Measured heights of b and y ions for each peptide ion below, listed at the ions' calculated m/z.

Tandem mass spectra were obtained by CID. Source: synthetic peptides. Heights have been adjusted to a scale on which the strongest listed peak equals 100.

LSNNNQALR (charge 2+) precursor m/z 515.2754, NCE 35
- 175.119   32 y1
- 201.123   12 b2
- 244.153   5 y4(2+)
- 288.203   41 y2
- 315.166   5 b3
- 358.196   4 y6(2+)
- 359.240   55 y3
- 415.217   100 y7(2+)
- 429.209   17 b4
- 458.733   77 y8(2+)
- 487.299   41 y4
- 543.252   11 b5
- 601.342   35 y5
- 671.311   10 b6
- 715.385   36 y6
- 742.348   9 b7
- 829.427   64 y7
- 855.432   14 b8
- 916.460   18 y8

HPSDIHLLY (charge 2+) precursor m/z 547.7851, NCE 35
- 182.081   4 y1
- 235.119   12 b2
- 295.165   11 y2
- 344.164   25 b6(2+)
- 387.213   3 y6(2+)
- 400.706   91 b7(2+)
- 408.249   3 y3
- 437.178   8 b4
- 457.248   100 b8(2+)
- 479.256   17 y8(2+)
- 658.392   8 y5
- 687.321   11 b6
- 800.405   16 b7
- 860.451   8 y7
- 913.489   6 b8
- 957.504   9 y8

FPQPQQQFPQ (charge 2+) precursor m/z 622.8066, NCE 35
- 244.129   54 y2
- 245.128   5 b2
- 373.187   5 b3
- 391.198   13 y3
- 470.240   3 b4
- 519.256   4 y4
- 598.298   8 b5
- 647.315   4 y5
- 726.357   6 b6
- 854.416   17 b7
- 872.426   9 y7
- 1000.485   2 y8
- 1001.484   100 b8
- 1097.537   7 y9
- 1098.537   18 b9

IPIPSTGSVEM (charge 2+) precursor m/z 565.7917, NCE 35
- 211.144   4 b2
- 279.101   20 y2
- 324.228   21 b3
- 378.169   5 y3
- 421.281   2 b4
- 465.201   2 y4
- 508.313   14 b5
- 522.223   6 y5
- 609.361   3 b6
- 623.271   13 y6
- 666.382   3 b7
- 710.303   4 y7
- 753.414   5 b8
- 807.355   31 y8
- 852.483   64 b9
- 981.525   100 b10

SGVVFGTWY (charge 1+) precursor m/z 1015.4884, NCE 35
- 368.160   4 y2
- 490.266   15 b5
- 526.230   2 y4
- 547.287   6 b6
- 648.335   30 b7
- 673.298   49 y5
- 772.366   26 y6
- 834.414   100 b8